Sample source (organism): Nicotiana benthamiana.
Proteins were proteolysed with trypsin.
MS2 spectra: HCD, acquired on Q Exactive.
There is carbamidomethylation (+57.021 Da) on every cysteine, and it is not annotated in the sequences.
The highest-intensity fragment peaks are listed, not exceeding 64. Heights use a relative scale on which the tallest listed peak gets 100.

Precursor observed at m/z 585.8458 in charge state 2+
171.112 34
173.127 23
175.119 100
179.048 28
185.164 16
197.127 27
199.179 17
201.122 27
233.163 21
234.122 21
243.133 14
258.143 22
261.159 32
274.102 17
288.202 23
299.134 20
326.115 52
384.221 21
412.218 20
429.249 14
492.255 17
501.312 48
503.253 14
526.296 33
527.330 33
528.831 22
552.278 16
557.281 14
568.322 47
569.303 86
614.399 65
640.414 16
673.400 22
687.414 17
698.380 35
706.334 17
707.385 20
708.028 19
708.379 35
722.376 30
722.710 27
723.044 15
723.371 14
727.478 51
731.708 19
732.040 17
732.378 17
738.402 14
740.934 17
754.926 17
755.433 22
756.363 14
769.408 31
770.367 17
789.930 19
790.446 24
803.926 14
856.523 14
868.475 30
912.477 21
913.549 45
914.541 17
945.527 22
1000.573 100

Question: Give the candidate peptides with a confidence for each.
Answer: GLSGELINVLR
Est. probability: 99%

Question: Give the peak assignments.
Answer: {"b2+": 171.11, "y1+": 175.12, "b3+": 258.14, "internal SGE": 274.10, "y2+": 288.20, "y4+": 501.31, "y5+": 614.40, "y6+": 727.48, "y7+": 856.52, "y8+": 913.55, "y9+": 1000.57}